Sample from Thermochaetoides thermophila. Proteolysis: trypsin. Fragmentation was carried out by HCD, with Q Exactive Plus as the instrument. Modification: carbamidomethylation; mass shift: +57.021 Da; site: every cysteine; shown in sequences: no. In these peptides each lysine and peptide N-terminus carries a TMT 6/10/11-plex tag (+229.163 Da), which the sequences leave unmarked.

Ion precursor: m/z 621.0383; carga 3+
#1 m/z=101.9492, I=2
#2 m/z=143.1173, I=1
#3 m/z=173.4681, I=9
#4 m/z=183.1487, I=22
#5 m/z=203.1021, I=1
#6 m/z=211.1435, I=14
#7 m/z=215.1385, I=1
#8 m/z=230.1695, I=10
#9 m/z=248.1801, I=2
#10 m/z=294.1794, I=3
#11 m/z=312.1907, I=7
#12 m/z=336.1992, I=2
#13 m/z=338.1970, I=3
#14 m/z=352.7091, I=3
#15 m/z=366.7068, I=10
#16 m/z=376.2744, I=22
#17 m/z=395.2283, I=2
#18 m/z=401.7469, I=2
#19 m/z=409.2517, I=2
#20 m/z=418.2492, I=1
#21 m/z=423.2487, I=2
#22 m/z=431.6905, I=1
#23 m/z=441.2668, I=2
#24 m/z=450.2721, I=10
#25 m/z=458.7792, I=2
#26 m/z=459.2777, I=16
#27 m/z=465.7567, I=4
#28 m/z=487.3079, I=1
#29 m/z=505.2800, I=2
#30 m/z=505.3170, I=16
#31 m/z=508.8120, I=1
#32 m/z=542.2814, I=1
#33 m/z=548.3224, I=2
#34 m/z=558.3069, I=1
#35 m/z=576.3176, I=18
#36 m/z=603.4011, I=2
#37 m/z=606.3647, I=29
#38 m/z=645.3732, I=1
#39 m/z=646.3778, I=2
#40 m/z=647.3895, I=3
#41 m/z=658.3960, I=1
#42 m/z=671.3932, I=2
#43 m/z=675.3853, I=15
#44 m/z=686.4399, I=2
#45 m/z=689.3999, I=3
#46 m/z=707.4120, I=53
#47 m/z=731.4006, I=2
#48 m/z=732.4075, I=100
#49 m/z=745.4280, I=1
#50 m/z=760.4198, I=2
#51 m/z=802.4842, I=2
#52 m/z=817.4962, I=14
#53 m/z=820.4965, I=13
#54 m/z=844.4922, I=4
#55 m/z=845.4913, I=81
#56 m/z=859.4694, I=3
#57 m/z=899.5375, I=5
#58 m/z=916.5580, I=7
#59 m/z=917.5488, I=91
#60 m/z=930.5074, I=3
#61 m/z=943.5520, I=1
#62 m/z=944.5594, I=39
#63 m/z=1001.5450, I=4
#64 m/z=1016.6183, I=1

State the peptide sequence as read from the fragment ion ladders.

At charge 3+, a precursor m/z of 621.0383 gives a neutral mass of 1860.093 Da.

For the y series, read from the C-terminus and start from water plus a proton (19.018):
y1 376.2744: +357.2566 = K(+229.16)
y2 505.3170: +129.0426 = E
y3 606.3647: +101.0477 = T
y4 707.4120: +101.0473 = T
y5 820.4965: +113.0845 = L/I
y6 917.5488: +97.0523 = P
y7 1016.6183: +99.0695 = V
Spacing between the final y ion and MH+: 844.48 = an unread stretch

The b series goes from the N-terminus, and its starting value is a proton (1.007):
b2 418.2492: +417.2419 = a gap, perhaps G + M, or S + T, after taking off the terminal +229.16
b3 505.2800: +87.0308 = S
b4 576.3176: +71.0376 = A
b5 675.3853: +99.0677 = V
b6 732.4075: +57.0222 = G
b7 845.4913: +113.0838 = L/I
b8 944.5594: +99.0681 = V

So far the sequence reads [gap 417.2419]SAVGLVPLTTEK, with masses in place of the unread parts. L = Leu or Ile.

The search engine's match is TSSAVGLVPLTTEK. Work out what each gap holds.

(tmt)-TS weighs 417.243, for the gap of 417.2419.
The peptide's calculated mass is 1860.097 Da.

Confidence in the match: 99%
Ions assigned:
732.4075 → b6
917.5488 → y6
845.4913 → b7
707.4120 → y4
944.5594 → b8
606.3647 → y3
183.1487 → internal PL-28
376.2744 → y1
576.3176 → b4
505.3170 → y2
459.2777 → y6^2+
675.3853 → b5
817.4962 → a7
211.1435 → internal PL
820.4965 → y5
450.2721 → y6-18^2+
230.1695 → whole tag
916.5580 → a8
312.1907 → internal PLT
899.5375 → y6-18
647.3895 → a5
689.3999 → y4-18
294.1794 → internal PLT-18
505.2800 → b3
401.7469 → y5-18^2+
548.3224 → a4
802.4842 → y5-18
508.8120 → y7^2+
542.2814 → internal PLTTE
203.1021 → internal TT
558.3069 → b4-18
215.1385 → internal LT
1016.6183 → y7
418.2492 → b2
487.3079 → y2-18